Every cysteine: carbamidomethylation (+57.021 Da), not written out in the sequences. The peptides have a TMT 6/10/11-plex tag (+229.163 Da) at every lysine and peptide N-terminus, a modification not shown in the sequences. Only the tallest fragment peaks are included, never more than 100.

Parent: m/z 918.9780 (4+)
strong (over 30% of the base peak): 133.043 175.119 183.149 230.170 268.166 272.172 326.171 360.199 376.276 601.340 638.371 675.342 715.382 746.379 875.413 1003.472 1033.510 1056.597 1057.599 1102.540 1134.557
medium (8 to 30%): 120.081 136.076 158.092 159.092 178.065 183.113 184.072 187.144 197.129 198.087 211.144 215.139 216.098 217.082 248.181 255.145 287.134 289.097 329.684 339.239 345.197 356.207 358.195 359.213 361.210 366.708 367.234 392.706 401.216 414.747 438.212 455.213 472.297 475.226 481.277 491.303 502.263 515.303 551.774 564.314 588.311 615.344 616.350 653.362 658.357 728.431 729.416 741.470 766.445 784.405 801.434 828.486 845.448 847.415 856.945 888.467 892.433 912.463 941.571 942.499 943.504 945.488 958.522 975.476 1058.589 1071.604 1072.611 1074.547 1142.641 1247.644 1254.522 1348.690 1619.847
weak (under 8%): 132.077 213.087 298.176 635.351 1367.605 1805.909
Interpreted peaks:
133.043 → imm. C(cam)
158.092 → y1-NH3
175.119 → y1
230.170 → cleaved tag
268.166 → int PIG
287.134 → int NTA
359.213 → b1
360.199 → y3
367.234 → int VPIG
472.297 → b2
475.226 → y4
481.277 → int PIGVN
588.311 → y5
601.340 → b3
658.357 → b4
675.342 → y6
715.382 → b5
746.379 → y7
845.448 → y8
847.415 → a6
875.413 → b6
975.476 → a7
1003.472 → b7
1033.510 → y10
1074.547 → a8
1102.540 → b8
1134.557 → y11
1247.644 → y12
1348.690 → y13
1619.847 → y16
1805.909 → y18
Best hit: ELEGGCQVPIGVNTAIADGTLTLTGMVASLDGQR
How sure: 99%
Alternative assignments: none found
Modifications: only the fixed ones
Calculated mass: 3671.8702 Da
Precursor error: +3.5 ppm
Explained intensity: 47%
Bonds covered: 21 of 33
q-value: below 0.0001
Observed mass: 3671.883 Da
Stretches of unproven order: P9-I16, A17-D18, G19-L21, G25-M26, G32-Q33
Probably mixed in: MPVTAVLDPLDETALTEILTEPR (3+, m/z 918.50): y2 272.172, y3 401.216, y4 502.263, y5 615.344, y6 728.431, b5 729.416, b6 828.486, b7 941.571, y8 958.522, b8 1056.597, y9 1071.604, y10 1142.641

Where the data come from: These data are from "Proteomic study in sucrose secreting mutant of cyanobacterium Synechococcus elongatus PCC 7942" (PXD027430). Sample source (organism): Synechococcus elongatus PCC 7942 = FACHB-805. Peptides were generated by digestion with trypsin. Measured on Q Exactive HF.